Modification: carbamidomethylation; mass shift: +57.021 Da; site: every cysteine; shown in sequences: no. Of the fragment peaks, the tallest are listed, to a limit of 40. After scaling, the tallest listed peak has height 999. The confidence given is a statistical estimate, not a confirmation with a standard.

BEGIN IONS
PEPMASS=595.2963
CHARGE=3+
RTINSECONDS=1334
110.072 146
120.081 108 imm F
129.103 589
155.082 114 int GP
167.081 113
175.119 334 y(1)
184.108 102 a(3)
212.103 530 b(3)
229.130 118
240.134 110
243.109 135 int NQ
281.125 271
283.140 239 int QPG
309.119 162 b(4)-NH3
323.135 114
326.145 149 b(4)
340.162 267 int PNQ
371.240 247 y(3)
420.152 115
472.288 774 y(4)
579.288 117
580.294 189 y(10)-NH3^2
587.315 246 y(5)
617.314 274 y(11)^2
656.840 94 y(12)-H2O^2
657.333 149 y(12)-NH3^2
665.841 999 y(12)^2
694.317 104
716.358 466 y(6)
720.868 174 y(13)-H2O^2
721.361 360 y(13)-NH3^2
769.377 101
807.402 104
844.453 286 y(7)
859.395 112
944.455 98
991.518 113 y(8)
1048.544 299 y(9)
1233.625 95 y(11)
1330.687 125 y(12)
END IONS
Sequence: GGPNQPGQGFKEDTPVR
Chance of being right: 0.99
PTMs: none | Elemental formula: C76H118N24O26 | Calculated mass: 1782.8649 Da | Bond coverage: 12 of 16

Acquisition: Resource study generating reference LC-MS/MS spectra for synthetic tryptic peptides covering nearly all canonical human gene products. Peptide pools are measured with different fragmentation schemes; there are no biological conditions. Sample details: run type: standard. How were the ions fragmented? By HCD. Source: synthetic peptides.